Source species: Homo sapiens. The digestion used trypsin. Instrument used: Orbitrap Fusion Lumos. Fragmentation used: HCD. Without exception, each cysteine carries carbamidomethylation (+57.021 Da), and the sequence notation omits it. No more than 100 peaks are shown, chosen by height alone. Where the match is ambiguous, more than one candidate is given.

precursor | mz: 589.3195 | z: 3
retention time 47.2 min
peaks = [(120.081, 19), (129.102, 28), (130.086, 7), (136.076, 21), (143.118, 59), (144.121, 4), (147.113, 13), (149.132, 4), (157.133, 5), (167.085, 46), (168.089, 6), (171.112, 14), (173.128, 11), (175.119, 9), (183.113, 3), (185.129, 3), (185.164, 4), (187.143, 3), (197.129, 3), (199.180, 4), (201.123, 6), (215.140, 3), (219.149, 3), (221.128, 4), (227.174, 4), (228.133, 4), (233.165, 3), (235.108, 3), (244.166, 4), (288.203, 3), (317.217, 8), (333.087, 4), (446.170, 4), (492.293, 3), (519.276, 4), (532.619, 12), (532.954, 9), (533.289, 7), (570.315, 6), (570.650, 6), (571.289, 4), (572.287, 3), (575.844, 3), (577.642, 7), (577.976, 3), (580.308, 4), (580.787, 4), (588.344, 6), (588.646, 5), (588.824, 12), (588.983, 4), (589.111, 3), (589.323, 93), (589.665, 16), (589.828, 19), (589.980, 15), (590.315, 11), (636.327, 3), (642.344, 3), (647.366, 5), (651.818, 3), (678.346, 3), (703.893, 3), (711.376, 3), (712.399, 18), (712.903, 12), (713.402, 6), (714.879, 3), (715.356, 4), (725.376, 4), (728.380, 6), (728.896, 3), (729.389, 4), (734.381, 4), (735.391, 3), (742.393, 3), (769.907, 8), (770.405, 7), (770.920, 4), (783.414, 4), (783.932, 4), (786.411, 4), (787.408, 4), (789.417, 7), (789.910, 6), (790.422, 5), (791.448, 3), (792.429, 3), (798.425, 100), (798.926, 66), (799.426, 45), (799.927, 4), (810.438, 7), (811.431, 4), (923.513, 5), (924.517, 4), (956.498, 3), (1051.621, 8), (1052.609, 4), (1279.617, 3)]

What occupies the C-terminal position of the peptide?
Lysine, K.

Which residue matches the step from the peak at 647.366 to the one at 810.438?
The gap is 163.072, which matches tyrosine (Y), residue mass 163.063.

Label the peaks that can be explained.
y1 147.113, y3 317.217, y5 519.276, y6 647.366, y7 810.438, y8 923.513, y9 1051.621, y10 2+ 575.844, y12 2+ 712.399, y13 2+ 769.907, y14 2+ 798.425, y14 3+ 532.619, y15 3+ 570.315, b2 171.112, b3 228.133, b7 715.356, b13 2+ 725.376, y1-H2O 129.102, y1-NH3 130.086, y7-H2O 792.429, y12-NH3 2+ 703.893, y14-H2O 2+ 789.417, a2 143.118, parent 3+ 589.323, internal GDC 333.087, internal LGDC 446.170, imm(Y) 136.076, a2 iso1 144.121, y14 3+ iso1 532.954, y14 3+ iso2 533.289, y15 3+ iso1 570.650, y12 2+ iso1 712.903, y12 2+ iso2 713.402, y13 2+ iso1 770.405, y14 2+ iso1 798.926, y14 2+ iso2 799.426, y14 2+ iso3 799.927, y8 iso1 924.517

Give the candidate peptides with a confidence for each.
#1 GLGDCLVKIYKSDGIK (99%)